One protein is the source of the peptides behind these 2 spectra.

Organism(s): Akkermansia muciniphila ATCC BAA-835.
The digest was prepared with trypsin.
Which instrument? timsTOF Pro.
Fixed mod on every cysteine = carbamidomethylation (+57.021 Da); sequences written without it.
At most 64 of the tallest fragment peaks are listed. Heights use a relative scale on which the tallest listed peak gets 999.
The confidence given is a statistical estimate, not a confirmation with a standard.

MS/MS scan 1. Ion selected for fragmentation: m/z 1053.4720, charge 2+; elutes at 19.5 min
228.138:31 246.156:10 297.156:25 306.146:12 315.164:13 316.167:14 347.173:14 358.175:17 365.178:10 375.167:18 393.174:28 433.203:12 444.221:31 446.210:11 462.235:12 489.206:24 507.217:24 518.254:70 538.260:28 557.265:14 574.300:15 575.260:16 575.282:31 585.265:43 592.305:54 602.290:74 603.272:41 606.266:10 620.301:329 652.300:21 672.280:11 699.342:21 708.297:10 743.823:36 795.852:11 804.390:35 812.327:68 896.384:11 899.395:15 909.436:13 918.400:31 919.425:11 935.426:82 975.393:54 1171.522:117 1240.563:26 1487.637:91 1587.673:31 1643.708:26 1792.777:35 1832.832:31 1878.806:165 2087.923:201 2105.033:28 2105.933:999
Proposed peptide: NISFGTPSMPVYCNYEAR
Probability correct: 99%
Alternative assignments: n/a
Ion assignments:
228.138 31 b2
246.156 10 y2
297.156 25 b3-18
306.146 12 ?
315.164 13 b3
316.167 14 ?
347.173 14 ?
358.175 17 y3-17
365.178 10 ?
375.167 18 ?
393.174 28 SFGT internal
433.203 12 ?
444.221 31 b4-18
446.210 11 ?
462.235 12 b4
489.206 24 ?
507.217 24 ?
518.254 70 ?
538.260 28 y4
557.265 14 ?
574.300 15 ?
575.260 16 ?
575.282 31 ?
585.265 43 ?
592.305 54 a6
602.290 74 b6-18
603.272 41 b6-17
606.266 10 ?
620.301 329 b6
652.300 21 y5
672.280 11 ?
699.342 21 b7-18
708.297 10 ?
743.823 36 y12^2
795.852 11 ?
804.390 35 b8
812.327 68 y6
896.384 11 y15^2
899.395 15 ?
909.436 13 ?
918.400 31 b9-17
919.425 11 ?
935.426 82 b9
975.393 54 y7
1171.522 117 y9
1240.563 26 ?
1487.637 91 ?
1587.673 31 y13
1643.708 26 ?
1792.777 35 ?
1832.832 31 ?
1878.806 165 y16
2087.923 201 ?
2105.033 28 ?
2105.933 999 p

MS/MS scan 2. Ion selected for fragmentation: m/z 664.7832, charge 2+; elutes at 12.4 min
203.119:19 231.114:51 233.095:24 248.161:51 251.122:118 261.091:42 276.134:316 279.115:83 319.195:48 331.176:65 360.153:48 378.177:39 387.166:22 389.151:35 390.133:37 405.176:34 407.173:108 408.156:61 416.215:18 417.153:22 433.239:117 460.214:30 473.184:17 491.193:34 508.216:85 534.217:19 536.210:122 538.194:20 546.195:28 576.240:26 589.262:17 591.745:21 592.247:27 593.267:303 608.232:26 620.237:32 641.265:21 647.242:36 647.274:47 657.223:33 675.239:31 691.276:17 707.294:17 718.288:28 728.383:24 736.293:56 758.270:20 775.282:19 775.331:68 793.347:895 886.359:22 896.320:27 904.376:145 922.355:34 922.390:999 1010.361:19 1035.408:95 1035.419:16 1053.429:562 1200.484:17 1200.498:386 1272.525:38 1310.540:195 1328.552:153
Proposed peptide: GAFMEEACNATK
Probability correct: 99%
Alternative assignments: n/a
Ion assignments:
203.119 19 ?
231.114 51 ?
233.095 24 ME-28 internal
248.161 51 y2
251.122 118 FM-28 internal
261.091 42 ME internal
276.134 316 b3
279.115 83 FM internal
319.195 48 y3
331.176 65 ?
360.153 48 ?
378.177 39 ?
387.166 22 ?
389.151 35 ?
390.133 37 MEE internal
405.176 34 ?
407.173 108 b4
408.156 61 FME internal
416.215 18 y4-17
417.153 22 ACNA internal
433.239 117 y4
460.214 30 ?
473.184 17 ?
491.193 34 ?
508.216 85 ?
534.217 19 ?
536.210 122 b5
538.194 20 ?
546.195 28 ?
576.240 26 y5-17
589.262 17 ?
591.745 21 y10-18^2
592.247 27 y10-18^2 iso1
593.267 303 y5
608.232 26 ?
620.237 32 ?
641.265 21 ?
647.242 36 b6-18
647.274 47 y6-17
657.223 33 ?
675.239 31 ?
691.276 17 ?
707.294 17 ?
718.288 28 b7-18
728.383 24 ?
736.293 56 b7
758.270 20 ?
775.282 19 ?
775.331 68 y7-18
793.347 895 y7
886.359 22 ?
896.320 27 b8
904.376 145 y8-18
922.355 34 ?
922.390 999 y8
1010.361 19 b9
1035.408 95 ?
1035.419 16 y9-18
1053.429 562 y9
1200.484 17 ?
1200.498 386 y10
1272.525 38 ?
1310.540 195 ?
1328.552 153 p

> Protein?
Malonyl CoA-acyl carrier protein transacylase (Amuc_1507, B2UL55).

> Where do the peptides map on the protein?
GAFMEEACNATK (118-129), NISFGTPSMPVYCNYEAR (214-231).

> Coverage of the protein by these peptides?
Out of 308 residues, 30; that is 10%.